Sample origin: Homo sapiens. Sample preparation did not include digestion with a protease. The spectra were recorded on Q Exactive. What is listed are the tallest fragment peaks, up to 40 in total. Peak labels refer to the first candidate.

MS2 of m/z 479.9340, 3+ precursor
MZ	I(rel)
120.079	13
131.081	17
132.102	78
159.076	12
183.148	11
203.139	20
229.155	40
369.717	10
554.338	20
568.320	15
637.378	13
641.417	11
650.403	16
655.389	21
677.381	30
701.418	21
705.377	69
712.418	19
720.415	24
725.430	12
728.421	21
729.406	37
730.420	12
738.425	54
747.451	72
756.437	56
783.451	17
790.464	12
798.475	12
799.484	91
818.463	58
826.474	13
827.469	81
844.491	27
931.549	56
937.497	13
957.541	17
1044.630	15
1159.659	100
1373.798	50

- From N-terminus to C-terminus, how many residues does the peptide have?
  Length: 12 residues.

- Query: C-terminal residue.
  Leucine or isoleucine, symbol L/I.

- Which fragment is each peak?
  132.102,y1+ +L
568.320,b5+
705.377,b6+ +H
818.463,b7+ +L
931.549,b8+ +L
1044.630,b9+ +L
1159.659,b10+ +D
677.381,a6+
790.464,a7+

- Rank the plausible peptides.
  SPRQVHLLLDM[+15.9949]L, near certain, 99%

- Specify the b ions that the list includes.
  b5, b6, b7, b8, b9 and b10.